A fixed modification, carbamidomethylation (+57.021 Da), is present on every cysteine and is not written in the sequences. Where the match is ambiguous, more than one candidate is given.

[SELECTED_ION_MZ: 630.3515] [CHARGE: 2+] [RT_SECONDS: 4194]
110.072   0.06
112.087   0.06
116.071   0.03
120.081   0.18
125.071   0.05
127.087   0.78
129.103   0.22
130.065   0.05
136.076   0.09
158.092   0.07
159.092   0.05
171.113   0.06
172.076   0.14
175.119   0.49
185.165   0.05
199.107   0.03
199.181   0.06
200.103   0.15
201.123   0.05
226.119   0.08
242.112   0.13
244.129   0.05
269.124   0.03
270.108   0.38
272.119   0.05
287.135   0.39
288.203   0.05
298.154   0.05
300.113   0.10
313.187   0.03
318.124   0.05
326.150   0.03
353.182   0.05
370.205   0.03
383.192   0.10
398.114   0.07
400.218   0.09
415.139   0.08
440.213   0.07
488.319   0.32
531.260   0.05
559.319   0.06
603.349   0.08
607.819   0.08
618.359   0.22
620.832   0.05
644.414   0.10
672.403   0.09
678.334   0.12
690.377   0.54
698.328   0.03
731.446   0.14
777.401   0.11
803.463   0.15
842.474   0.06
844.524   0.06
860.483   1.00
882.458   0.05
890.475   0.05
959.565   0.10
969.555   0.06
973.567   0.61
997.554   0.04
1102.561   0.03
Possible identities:
1) DK[Carbamyl]LGISDSLIR [0.75]
2) [Carbamyl]-DKLGISDSLIR [0.10]
The doubt is over which residue is modified.
Protein match: cystathionine gamma-lyase (DPMN_174791, A0A9D4E7T7); Neutral mass: 1258.688 Da
Explained peaks for the leading candidate:
- Imm-R-NH3, 112.09
- y1-NH3, 158.09
- internal LG, 171.11
- y1, 175.12
- internal IS, 201.12
- b2-H2O, 269.12
- b2-NH3, 270.11
- b2, 287.14
- y2, 288.20
- b3-NH3, 383.19
- b3, 400.22
- b4-NH3, 440.21
- y4, 488.32
- y5, 603.35
- y6, 690.38
- y7, 803.46
- y8-H2O, 842.47
- y8, 860.48
- y9, 973.57

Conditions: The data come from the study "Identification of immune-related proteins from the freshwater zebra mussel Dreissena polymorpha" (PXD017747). Source species: Dreissena polymorpha. The enzyme used for digestion was trypsin. Recorded on Q Exactive HF.